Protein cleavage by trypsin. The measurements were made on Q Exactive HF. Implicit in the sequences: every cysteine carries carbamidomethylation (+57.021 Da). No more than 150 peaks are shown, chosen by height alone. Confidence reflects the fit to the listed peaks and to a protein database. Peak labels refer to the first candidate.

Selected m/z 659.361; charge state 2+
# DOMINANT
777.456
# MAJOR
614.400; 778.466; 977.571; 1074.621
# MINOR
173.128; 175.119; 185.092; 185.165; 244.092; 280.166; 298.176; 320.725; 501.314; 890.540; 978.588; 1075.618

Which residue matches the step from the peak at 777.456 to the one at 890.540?
The residue mass of leucine or isoleucine (L/I) is 113.084, which matches the gap of 113.084.

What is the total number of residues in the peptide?
Length: 12 residues.

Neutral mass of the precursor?
1316.707 Da, where the mass equals 2 times (m/z − 1.00728).

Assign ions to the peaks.
y1 175.119
y4 501.314
y5 614.400
y6 777.456
y7 890.540
y8 977.571
y9 1074.621
b3 244.092
int PS 185.092
int PSL-H2O 280.166
int PSL 298.176
y6 13C 778.466
y9 13C 1075.618

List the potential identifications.
1) AGDPSLYLNLVR 99%